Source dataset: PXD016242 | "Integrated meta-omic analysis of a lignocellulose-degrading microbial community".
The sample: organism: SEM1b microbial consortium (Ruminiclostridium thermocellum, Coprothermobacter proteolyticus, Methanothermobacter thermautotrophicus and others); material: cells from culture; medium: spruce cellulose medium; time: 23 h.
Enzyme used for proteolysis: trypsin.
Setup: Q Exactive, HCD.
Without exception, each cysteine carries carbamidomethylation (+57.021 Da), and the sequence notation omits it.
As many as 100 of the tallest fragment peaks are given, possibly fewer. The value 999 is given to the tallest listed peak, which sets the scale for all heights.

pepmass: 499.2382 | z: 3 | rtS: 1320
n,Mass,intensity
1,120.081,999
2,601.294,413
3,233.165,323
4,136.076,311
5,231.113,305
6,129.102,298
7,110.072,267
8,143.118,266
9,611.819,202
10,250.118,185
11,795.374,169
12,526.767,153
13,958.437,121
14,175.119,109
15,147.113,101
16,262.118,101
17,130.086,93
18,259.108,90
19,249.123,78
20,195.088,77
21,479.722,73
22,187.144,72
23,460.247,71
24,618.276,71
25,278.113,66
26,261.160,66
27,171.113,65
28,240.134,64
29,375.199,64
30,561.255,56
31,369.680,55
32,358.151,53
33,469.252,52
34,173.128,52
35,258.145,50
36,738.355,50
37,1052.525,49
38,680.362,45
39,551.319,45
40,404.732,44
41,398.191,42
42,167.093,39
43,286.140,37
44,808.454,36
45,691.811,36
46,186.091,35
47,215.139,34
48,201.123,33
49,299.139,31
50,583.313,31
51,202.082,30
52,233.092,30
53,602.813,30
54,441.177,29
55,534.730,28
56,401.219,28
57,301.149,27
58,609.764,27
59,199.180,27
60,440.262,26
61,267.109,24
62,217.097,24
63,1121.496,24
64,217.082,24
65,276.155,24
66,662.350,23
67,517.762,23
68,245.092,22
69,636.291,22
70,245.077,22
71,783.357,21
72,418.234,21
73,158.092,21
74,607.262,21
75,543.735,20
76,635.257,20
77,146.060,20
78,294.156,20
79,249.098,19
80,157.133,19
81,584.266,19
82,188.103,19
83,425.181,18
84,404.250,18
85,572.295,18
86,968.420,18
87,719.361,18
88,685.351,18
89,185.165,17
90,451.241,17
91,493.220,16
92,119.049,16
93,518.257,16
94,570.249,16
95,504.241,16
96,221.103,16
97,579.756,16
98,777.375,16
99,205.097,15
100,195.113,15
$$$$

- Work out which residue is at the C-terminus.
  R, that is, arginine.

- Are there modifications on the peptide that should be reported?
  No modifications to list.

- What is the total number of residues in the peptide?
  It has 12 residues.

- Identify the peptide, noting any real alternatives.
  LFNYYGHPEAER
Match confidence: secure, 99%
Runners-up: none found

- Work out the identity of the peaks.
  175.119 y1 +R | 188.103 y3++ +AE | 504.241 y4 +E | 601.294 y5 +P | 301.149 y5++ | 738.355 y6 +H | 369.680 y6++ | 795.374 y7 +G | 398.191 y7++ | 958.437 y8 +Y | 479.722 y8++ | 618.276 y10++ +NY | 691.811 y11++ +F | 261.160 b2 +LF | 375.199 b3 +N | 1121.496 b9 | 561.255 b9++ | 158.092 y1-NH3 | 584.266 y5-NH3 | 609.764 y10-NH3++ | 233.165 a2 | 167.093 GH-CO internal | 195.088 GH internal | 250.118 NY-CO internal | 262.118 FN internal | 278.113 NY internal | 358.151 YGH internal | 425.181 FNY internal | 441.177 NYY internal | 110.072 immonium H | 120.081 immonium F | 136.076 immonium Y